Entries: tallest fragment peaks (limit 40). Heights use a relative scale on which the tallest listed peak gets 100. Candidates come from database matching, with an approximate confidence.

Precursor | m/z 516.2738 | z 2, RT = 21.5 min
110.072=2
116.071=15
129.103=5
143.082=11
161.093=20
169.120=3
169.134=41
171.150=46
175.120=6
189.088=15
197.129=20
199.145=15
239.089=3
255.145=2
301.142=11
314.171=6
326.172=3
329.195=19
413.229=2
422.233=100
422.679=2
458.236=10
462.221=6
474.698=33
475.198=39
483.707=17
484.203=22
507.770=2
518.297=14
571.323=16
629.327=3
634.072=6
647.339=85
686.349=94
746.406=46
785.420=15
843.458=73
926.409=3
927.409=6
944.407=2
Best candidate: STPVEETLR, 0.99
Mods: none | Elemental formula: C43H74N12O17 | Cleavages seen: 5 of 8 | Protein match: Aldo-keto reductase family 7 member A3 (AKR7A3, O95154) | Protein positions: 118-126 | Neutral mass: 1030.533 Da
Ion assignments: 175.12 [y1 +R]; 518.30 [y4 +ETL]; 647.34 [y5 +E]; 746.41 [y6 +V]; 843.46 [y7 +P]; 422.23 [y7++]; 189.09 [b2 +ST]; 629.33 [y5-H2O]; 413.23 [y7-H2O++]; 161.09 [a2]; 169.13 [internal PV-CO]; 197.13 [internal PV]; 326.17 [internal PVE]

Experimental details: Species: Homo sapiens. Fragmentation was done with HCD.